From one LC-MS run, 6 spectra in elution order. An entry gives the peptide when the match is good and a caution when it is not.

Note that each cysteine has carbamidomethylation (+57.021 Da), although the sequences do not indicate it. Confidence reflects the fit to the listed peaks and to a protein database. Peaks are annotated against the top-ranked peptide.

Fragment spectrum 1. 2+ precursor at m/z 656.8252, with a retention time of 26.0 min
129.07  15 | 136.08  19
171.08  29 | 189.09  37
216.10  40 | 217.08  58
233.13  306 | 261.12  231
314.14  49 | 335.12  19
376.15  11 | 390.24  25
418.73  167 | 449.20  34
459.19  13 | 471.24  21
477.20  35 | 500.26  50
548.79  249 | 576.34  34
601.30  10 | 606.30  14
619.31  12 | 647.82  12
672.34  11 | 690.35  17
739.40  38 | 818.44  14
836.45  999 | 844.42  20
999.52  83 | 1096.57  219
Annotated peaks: 647.82 (precursor-H2O^2)
Best match: SRCHLGIGDGAK(+42.01) (0.40)
Precursor neutral mass: 1311.636 Da
Probable co-eluting peptide: TNPYPYSVTAAK [z=2] - 216.10 (b2) | 390.24 (y4) | 576.34 (y6) | 739.40 (y7) | 836.45 (y8) | 999.52 (y9) | 1096.57 (y10)

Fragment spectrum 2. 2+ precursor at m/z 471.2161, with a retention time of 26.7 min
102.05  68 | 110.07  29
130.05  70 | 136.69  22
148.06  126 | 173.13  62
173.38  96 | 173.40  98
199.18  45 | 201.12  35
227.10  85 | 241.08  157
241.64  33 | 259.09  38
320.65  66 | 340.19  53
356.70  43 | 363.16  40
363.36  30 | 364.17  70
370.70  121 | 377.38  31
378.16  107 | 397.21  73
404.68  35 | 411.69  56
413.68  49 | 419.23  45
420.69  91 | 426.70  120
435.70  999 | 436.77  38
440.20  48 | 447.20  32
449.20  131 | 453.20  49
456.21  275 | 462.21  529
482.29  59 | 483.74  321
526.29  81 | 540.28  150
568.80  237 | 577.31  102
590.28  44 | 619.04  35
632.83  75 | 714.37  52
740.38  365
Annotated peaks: -
Best match: no confident match
Precursor neutral mass: 940.418 Da

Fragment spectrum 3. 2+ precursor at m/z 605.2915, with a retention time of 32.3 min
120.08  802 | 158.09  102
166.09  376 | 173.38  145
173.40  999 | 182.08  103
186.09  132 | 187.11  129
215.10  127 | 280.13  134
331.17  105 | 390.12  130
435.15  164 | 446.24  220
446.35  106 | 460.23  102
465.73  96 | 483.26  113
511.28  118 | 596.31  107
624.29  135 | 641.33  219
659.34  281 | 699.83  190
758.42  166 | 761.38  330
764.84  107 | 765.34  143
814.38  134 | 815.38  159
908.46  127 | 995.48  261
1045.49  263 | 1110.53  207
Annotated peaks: -
Best match: none found
Precursor neutral mass: 1208.568 Da

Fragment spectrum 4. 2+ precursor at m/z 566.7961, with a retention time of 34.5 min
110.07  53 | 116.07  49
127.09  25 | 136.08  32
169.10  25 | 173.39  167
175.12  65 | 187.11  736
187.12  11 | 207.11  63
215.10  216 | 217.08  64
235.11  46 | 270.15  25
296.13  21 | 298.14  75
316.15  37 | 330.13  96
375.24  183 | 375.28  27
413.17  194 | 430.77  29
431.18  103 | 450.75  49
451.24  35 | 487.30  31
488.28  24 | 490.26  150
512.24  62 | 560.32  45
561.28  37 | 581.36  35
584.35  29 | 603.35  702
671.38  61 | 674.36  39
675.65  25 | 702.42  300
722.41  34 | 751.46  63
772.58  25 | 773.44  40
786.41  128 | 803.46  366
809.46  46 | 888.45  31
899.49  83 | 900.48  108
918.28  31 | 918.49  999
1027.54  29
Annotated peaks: -
Best match: no peptide assigned
Precursor neutral mass: 1131.578 Da

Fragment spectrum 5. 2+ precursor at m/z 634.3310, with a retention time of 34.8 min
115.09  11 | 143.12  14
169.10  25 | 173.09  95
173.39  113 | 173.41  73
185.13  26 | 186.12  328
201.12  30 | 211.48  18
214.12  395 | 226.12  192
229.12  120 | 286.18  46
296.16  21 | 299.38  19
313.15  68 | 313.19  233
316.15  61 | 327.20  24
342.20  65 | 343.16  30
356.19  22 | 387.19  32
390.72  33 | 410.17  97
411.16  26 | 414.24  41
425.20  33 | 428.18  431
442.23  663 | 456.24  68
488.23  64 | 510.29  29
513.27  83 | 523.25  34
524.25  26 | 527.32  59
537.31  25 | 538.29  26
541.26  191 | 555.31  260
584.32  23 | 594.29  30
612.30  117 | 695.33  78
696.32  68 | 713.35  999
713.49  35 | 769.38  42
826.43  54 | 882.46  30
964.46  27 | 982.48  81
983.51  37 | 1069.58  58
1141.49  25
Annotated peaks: -
Best match: unidentified
Precursor neutral mass: 1266.647 Da

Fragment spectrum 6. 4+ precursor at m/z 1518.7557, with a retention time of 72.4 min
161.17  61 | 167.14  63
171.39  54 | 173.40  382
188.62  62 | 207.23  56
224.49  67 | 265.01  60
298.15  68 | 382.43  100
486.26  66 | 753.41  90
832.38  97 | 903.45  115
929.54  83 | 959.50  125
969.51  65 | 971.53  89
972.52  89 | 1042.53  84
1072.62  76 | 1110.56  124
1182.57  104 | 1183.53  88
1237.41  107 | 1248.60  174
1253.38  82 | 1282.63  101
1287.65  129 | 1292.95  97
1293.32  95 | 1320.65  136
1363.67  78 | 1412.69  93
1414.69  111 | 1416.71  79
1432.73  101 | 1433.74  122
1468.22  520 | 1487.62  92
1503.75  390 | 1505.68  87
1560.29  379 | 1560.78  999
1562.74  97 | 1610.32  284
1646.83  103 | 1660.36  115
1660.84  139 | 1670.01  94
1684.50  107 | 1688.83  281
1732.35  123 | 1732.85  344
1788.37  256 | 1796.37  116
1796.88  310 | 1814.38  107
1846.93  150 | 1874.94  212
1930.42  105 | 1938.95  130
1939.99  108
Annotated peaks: -
Best match: none found
Precursor neutral mass: 6070.994 Da

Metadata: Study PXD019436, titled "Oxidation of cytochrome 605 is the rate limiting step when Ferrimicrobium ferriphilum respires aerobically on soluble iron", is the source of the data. The origin of the sample is Ferrimicrobium acidiphilum DSM 19497. Recorded for this sample: run type: fraction series; strain: DSM 19497; material: cells; fraction: basic reverse phase fraction 06. Proteins were digested with trypsin. Fragment spectra were generated by HCD and measured on Orbitrap Fusion.